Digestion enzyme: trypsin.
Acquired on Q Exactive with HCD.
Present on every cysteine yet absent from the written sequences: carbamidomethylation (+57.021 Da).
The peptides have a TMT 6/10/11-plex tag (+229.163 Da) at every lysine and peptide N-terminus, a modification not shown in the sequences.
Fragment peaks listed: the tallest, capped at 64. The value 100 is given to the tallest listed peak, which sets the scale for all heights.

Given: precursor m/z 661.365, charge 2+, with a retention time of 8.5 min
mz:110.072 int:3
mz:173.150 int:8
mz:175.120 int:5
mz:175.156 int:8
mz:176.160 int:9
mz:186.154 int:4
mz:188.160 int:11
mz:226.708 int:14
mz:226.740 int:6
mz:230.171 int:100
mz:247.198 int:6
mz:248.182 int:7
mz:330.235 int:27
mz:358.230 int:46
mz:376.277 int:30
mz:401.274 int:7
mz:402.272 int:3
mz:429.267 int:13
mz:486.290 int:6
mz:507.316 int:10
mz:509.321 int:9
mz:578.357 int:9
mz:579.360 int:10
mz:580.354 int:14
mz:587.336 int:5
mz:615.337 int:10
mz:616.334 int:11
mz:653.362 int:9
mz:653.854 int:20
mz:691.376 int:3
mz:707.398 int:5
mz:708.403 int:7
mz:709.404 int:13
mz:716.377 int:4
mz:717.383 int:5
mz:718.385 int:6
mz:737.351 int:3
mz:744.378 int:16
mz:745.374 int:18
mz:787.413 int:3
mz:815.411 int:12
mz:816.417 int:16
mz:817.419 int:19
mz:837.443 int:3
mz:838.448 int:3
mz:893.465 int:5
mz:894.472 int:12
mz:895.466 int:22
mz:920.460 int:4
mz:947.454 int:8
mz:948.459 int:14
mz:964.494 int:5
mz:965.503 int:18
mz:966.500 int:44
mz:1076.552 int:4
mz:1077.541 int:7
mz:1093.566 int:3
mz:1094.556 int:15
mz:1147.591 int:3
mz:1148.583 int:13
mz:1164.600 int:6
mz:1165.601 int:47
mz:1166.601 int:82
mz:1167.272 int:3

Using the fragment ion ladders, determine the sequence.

In neutral form, the 2+ precursor at m/z 661.365 has a mass of 1320.715 Da.

y series (read from the C-terminus; start 19.018, water plus a proton):
y1 376.277: +357.259 = K(+229.16)
y2 507.316: +131.039 = M
y3 578.357: +71.041 = A
y4 707.398: +129.041 = E
y 893.465: +186.067 = possibly W, or A + D, or E + G (order not shown)
y 964.494: +71.029 = A
What remains between the final y ion and the whole peptide (MH+)? 357.23 = Q with the terminal +229.16

b series, read from the N-terminus, starting from a proton (1.007):
b1 358.230: +357.223 = Q with the terminal +229.16
b2 429.267: +71.037 = A
b3 486.290: +57.023 = G
b4 615.337: +129.047 = E
b5 744.378: +129.041 = E
b6 815.411: +71.033 = A
From the final b ion to the whole peptide (MH+ minus water): 488.30 = possibly K(+229.16) + M (order not shown)

The assignment is QAGEEAMK, and calculation gives its mass as 1320.711 Da.

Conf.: high, 90%
Annotated peaks:
230.171 cleaved tag
330.235 a1
358.230 b1
376.277 y1
401.274 a2
402.272 a2 13C
429.267 b2
486.290 b3
507.316 y2
578.357 y3
587.336 a4
615.337 b4
707.398 y4
716.377 a5
744.378 b5
787.413 a6
815.411 b6
893.465 y6
964.494 y7